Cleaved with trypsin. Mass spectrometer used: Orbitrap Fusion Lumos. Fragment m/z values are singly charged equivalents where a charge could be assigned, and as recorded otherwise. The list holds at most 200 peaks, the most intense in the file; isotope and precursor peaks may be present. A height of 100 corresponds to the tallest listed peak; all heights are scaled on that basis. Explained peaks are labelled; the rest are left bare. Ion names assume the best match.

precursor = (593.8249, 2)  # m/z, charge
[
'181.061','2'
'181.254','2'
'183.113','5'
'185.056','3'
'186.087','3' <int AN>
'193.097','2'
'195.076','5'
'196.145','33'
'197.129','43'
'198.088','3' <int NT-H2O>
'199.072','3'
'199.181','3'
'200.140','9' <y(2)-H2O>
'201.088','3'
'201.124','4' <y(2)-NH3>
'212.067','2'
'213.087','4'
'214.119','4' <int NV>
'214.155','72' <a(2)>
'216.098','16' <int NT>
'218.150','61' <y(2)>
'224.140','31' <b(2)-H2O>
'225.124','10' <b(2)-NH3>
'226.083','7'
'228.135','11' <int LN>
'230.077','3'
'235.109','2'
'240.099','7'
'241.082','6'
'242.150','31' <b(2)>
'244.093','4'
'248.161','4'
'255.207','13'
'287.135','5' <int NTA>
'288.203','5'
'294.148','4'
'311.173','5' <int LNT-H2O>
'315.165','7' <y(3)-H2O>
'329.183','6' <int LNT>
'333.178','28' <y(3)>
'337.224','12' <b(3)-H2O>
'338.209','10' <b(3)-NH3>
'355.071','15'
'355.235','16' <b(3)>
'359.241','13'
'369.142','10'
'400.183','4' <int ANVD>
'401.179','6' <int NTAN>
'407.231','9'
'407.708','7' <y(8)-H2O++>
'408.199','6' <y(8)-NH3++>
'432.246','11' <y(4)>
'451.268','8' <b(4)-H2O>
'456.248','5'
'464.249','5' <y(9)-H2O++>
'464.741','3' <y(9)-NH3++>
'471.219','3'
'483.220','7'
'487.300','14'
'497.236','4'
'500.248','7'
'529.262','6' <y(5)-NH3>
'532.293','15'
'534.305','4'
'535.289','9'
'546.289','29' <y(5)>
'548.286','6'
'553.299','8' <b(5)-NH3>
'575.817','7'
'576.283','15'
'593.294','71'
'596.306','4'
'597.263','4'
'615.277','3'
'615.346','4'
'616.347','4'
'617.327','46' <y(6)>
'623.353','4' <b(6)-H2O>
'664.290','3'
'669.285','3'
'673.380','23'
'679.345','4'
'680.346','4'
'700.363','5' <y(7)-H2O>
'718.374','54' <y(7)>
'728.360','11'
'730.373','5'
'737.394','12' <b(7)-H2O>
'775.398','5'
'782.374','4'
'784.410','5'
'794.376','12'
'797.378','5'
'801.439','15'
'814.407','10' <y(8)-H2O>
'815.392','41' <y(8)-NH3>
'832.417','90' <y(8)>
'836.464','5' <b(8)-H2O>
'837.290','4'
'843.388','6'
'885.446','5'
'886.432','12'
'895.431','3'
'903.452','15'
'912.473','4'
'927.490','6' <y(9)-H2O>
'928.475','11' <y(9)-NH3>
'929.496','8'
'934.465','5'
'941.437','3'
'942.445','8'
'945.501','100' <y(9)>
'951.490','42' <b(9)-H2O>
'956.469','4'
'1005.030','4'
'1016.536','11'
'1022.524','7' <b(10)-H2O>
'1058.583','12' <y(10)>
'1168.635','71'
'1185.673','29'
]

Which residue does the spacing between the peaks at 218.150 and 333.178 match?
Gap: 115.028 | Match: aspartate (D) | Residue mass: 115.027

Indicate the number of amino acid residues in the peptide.
The peptide is 11 residues long.

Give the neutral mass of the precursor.
1185.635 Da [(m/z − 1.00728) × 2].

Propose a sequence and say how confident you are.
QLLNTANVDAK
Certainty: secure, 99%
Close rivals: none found

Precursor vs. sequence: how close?
The calculated m/z comes out at 593.8250, for an error of -0.1 ppm.

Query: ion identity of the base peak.
Peak at m/z 945.501, assigned y(9): the last 9 residues (LNTANVDAK), charge 1+.

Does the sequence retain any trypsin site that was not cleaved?
No.

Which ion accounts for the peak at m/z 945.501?
Ion y(9) is the peak at m/z 945.501: the last 9 residues (LNTANVDAK), charge 1+.